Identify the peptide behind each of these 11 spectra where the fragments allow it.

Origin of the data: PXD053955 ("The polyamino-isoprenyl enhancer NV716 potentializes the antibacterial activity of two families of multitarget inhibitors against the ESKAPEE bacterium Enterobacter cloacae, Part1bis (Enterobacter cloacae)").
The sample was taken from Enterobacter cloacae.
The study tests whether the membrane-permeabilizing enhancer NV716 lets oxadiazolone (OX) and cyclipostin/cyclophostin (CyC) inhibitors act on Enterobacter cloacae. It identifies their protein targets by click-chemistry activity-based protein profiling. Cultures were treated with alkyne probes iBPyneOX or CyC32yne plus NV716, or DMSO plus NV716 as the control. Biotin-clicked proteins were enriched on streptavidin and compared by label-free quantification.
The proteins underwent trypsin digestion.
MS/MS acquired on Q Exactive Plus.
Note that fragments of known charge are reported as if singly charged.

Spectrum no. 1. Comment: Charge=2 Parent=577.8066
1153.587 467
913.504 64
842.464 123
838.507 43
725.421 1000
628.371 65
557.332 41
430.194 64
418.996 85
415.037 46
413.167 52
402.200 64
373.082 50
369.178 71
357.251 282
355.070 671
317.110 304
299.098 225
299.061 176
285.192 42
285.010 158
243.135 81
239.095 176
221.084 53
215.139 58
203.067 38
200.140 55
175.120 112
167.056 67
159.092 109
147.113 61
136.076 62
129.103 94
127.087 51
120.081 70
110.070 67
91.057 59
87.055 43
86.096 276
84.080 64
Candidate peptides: {"N(deam)SNLPAAEPLK": "fairly high", "NSN(deam)LPAAEPLK": "very low"}
Precursor mass error: +0.6 ppm
Share of listed intensity explained: 49%
Cleavages seen: 7 of 10
Fragment assignments (first sequence): 147.113 [y_1] | 357.251 [y_3] | 557.332 [y_5] | 628.371 [y_6] | 725.421 [y_7] | 838.507 [y_8] | 203.067 [b_2] | 317.110 [b_3] | 430.194 [b_4] | 129.103 [y_1-H2O] | 299.098 [b_3-H2O] | 413.167 [b_4-NH3] | 402.200 [a_4] | 369.178 [internal PAAE] | 84.080 [Imm-K-NH3] | 86.096 [Imm-L/I] | 87.055 [Imm-N]

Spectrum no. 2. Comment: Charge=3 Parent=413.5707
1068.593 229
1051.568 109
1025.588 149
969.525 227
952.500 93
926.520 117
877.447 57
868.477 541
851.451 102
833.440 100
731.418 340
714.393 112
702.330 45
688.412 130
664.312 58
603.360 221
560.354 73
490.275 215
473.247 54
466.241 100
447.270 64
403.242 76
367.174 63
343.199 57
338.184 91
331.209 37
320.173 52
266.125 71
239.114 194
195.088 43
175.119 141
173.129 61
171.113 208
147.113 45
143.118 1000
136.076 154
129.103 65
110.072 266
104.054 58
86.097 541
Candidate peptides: {"GLVTHQLSGK(carb)R": "fairly high"}
Precursor mass error: +0.9 ppm
Share of listed intensity explained: 79%
Cleavages seen: 8 of 10
Species: Enterobacter cloacae
Fragment assignments: 175.119 [y_1] | 403.242 [y_3] | 490.275 [y_4] | 603.360 [y_5] | 731.418 [y_6] | 868.477 [y_7] | 969.525 [y_8] | 1068.593 [y_9] | 171.113 [b_2] | 473.247 [y_4-NH3] | 714.393 [y_6-NH3] | 851.451 [y_7-NH3] | 952.500 [y_8-NH3] | 1051.568 [y_9-NH3] | 143.118 [a_2] | 239.114 [internal TH] | 266.125 [internal HQ] | 320.173 [internal VTH-H2O] | 338.184 [internal VTH] | 367.174 [internal THQ] | 466.241 [internal VTHQ] | 86.097 [Imm-L/I] | 110.072 [Imm-H]

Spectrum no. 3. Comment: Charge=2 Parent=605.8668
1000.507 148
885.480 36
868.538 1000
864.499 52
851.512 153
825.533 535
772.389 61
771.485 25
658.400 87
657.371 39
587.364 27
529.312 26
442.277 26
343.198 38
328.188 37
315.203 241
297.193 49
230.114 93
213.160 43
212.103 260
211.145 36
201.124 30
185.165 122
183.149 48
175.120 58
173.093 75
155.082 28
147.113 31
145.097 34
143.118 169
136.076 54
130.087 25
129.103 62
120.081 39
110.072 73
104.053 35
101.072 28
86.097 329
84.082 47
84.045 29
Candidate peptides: {"ATGIPLAK(carb)VAAR": "fairly high"}
Precursor mass error: -0.3 ppm
Share of listed intensity explained: 58%
Cleavages seen: 7 of 11
Fragment assignments: 175.120 [y_1] | 587.364 [y_5] | 658.400 [y_6] | 771.485 [y_7] | 868.538 [y_8] | 173.093 [b_2] | 230.114 [b_3] | 343.198 [b_4] | 851.512 [y_8-NH3] | 155.082 [b_2-H2O] | 212.103 [b_3-H2O] | 145.097 [a_2] | 315.203 [a_4] | 183.149 [internal IP-CO] | 211.145 [internal IP] | 86.097 [Imm-L/I]

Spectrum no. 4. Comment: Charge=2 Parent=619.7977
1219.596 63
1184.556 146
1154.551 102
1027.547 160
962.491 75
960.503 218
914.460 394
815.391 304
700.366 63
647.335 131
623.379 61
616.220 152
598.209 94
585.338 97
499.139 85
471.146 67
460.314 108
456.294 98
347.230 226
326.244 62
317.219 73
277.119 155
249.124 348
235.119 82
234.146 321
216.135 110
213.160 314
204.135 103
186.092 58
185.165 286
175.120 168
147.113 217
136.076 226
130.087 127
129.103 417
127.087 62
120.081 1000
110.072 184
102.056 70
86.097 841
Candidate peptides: {"FESEVYILSK + an aluminium ion in place of three protons (+23.958 Da) (site open)": "fairly high"}
Fragment assignments: 147.113 [y_1] | 234.146 [y_2] | 347.230 [y_3] | 460.314 [y_4] | 623.379 [y_5] | 277.119 [b_2] | 616.220 [b_5] | 129.103 [y_1-H2O] | 130.087 [y_1-NH3] | 216.135 [y_2-H2O] | 499.139 [b_4-H2O] | 598.209 [b_5-H2O] | 249.124 [a_2] | 86.097 [Imm-L/I] | 102.056 [Imm-E] | 120.081 [Imm-F] | 136.076 [Imm-Y]

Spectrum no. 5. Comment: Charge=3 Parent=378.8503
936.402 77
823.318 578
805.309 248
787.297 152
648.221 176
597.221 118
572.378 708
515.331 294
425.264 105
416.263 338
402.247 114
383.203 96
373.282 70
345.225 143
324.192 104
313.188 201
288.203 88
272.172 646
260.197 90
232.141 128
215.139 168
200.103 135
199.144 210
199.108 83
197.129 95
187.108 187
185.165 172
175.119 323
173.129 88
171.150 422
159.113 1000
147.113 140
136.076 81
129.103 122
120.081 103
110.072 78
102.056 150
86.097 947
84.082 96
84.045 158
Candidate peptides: {"VVLPEGDEPR + an aluminium ion in place of three protons (+23.958 Da) (site open)": "fairly high"}
Fragment assignments: 175.119 [y_1] | 272.172 [y_2] | 597.221 [y_5] | 823.318 [y_7] | 936.402 [y_8] | 199.144 [b_2] | 383.203 [y_3-H2O] | 805.309 [y_7-H2O] | 171.150 [a_2] | 84.045 [Imm-E-H2O] | 86.097 [Imm-L/I] | 102.056 [Imm-E]

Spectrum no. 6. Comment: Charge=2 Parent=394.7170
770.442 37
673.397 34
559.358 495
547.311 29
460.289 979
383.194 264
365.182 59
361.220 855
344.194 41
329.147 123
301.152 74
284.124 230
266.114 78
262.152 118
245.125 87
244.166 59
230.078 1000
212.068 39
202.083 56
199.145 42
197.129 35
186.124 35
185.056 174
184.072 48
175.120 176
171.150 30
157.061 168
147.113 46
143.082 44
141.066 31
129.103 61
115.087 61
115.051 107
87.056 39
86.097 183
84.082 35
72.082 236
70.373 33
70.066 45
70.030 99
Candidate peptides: {"N(deam)NVVVSR": "fairly high", "NN(deam)VVVSR": "very low"}
Precursor mass error: +0.8 ppm
Share of listed intensity explained: 69%
Cleavages seen: 6 of 6
Species: Enterobacter cloacae
Fragment assignments (first sequence): 175.120 [y_1] | 262.152 [y_2] | 361.220 [y_3] | 460.289 [y_4] | 559.358 [y_5] | 673.397 [y_6] | 230.078 [b_2] | 329.147 [b_3] | 245.125 [y_2-NH3] | 344.194 [y_3-NH3] | 212.068 [b_2-H2O] | 202.083 [a_2] | 301.152 [a_3] | 171.150 [internal VV-CO] | 199.145 [internal VV] | 72.082 [Imm-V] | 87.056 [Imm-N]

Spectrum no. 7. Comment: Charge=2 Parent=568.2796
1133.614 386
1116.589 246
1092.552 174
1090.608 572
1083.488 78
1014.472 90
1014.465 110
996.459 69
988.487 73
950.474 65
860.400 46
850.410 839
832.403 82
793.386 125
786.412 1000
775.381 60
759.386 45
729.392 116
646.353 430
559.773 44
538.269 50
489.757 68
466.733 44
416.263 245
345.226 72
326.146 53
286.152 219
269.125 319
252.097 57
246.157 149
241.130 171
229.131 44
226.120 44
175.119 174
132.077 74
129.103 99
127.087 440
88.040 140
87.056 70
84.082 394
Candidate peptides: {"(carb)-NKGM(ox)TEAVAR": "low", "NK(carb)GM(ox)TEAVAR": "low"}
Fragment assignments (first sequence): 175.119 [y_1] | 246.157 [y_2] | 345.226 [y_3] | 416.263 [y_4] | 646.353 [y_6] | 793.386 [y_7] | 850.410 [y_8] | 489.757 [y_9^2] | 286.152 [b_2] | 229.131 [y_2-NH3] | 729.392 [y_7-CH4SO] | 775.381 [y_7-H2O] | 786.412 [y_8-CH4SO] | 832.403 [y_8-H2O] | 269.125 [b_2-NH3] | 326.146 [b_3-NH3] | 559.773 [precursor-NH3^2] | 84.082 [Imm-K-NH3] | 87.056 [Imm-N]

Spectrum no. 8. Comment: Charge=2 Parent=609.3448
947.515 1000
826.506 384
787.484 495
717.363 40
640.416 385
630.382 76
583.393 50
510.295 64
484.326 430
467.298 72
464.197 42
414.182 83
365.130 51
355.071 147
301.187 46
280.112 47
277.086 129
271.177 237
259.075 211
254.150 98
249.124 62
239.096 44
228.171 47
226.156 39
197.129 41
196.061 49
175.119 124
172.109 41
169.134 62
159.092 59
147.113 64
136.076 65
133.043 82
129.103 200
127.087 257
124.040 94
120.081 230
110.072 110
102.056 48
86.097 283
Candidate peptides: {"VK(carb)C(cam)FGVPLVR": "medium", "(carb)-VKC(cam)FGVPLVR": "very low"}
Fragment assignments (first sequence): 175.119 [y_1] | 484.326 [y_4] | 583.393 [y_5] | 640.416 [y_6] | 787.484 [y_7] | 947.515 [y_8] | 271.177 [b_2] | 467.298 [y_4-NH3] | 254.150 [b_2-NH3] | 414.182 [b_3-NH3] | 169.134 [internal VP-CO] | 197.129 [internal VP] | 365.130 [internal C(cam)FG] | 464.197 [internal C(cam)FGV] | 86.097 [Imm-L/I] | 120.081 [Imm-F] | 133.043 [Imm-C(cam)]

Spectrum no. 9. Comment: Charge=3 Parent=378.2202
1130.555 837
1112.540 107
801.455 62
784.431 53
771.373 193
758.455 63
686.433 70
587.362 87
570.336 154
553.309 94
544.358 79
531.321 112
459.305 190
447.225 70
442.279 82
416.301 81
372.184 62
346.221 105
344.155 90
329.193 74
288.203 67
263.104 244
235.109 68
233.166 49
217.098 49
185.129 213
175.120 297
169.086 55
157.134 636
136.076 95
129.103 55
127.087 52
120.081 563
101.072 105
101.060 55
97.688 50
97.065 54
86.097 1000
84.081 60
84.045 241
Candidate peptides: {"ALFDVQIK(carb)R": "fairly high"}
Precursor mass error: -1.1 ppm
Share of listed intensity explained: 65%
Cleavages seen: 7 of 8
Fragment assignments: 175.120 [y_1] | 346.221 [y_2] | 459.305 [y_3] | 587.362 [y_4] | 686.433 [y_5] | 801.455 [y_6] | 185.129 [b_2] | 447.225 [b_4] | 329.193 [y_2-NH3] | 442.279 [y_3-NH3] | 570.336 [y_4-NH3] | 784.431 [y_6-NH3] | 157.134 [a_2] | 235.109 [internal FD-CO] | 263.104 [internal FD] | 84.045 [Imm-Q-NH3] | 86.097 [Imm-L/I] | 101.072 [Imm-Q] | 120.081 [Imm-F]

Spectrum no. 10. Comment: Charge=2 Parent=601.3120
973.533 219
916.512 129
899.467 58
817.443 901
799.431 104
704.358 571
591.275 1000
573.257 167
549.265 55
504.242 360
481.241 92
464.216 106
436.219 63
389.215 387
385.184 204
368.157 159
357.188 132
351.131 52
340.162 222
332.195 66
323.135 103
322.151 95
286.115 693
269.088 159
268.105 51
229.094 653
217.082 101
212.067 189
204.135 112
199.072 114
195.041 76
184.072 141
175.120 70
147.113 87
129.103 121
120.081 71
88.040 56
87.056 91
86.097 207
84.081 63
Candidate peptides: {"NNGVLISN(deam)GQGK": "high"}
Precursor mass error: -0.3 ppm
Share of listed intensity explained: 81%
Cleavages seen: 10 of 11
Fragment assignments: 147.113 [y_1] | 204.135 [y_2] | 332.195 [y_3] | 389.215 [y_4] | 504.242 [y_5] | 591.275 [y_6] | 704.358 [y_7] | 817.443 [y_8] | 916.512 [y_9] | 973.533 [y_10] | 229.094 [b_2] | 286.115 [b_3] | 385.184 [b_4] | 129.103 [y_1-H2O] | 799.431 [y_8-H2O] | 212.067 [b_2-NH3] | 268.105 [b_3-H2O] | 269.088 [b_3-NH3] | 368.157 [b_4-NH3] | 481.241 [b_5-NH3] | 87.056 [a_1] | 357.188 [a_4] | 84.081 [Imm-K-NH3] | 86.097 [Imm-L/I]

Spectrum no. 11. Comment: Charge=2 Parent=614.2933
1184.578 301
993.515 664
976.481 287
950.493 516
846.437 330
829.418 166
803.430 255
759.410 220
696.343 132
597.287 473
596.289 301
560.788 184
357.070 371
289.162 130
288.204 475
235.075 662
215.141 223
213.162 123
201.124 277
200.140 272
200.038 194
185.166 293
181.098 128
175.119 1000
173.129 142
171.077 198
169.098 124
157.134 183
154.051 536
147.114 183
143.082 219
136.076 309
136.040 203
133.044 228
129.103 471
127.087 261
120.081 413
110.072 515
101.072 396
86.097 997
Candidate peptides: {"SM(ox)FSGEK(carb)INR": "fairly high"}
Precursor mass error: +0.5 ppm
Share of listed intensity explained: 38%
Cleavages seen: 5 of 9
Species: Enterobacter cloacae
Fragment assignments: 175.119 [y_1] | 289.162 [y_2] | 759.410 [y_6] | 846.437 [y_7] | 993.515 [y_8] | 235.075 [b_2] | 829.418 [y_7-NH3] | 976.481 [y_8-NH3] | 171.077 [b_2-CH4SO] | 86.097 [Imm-L/I] | 120.081 [Imm-F]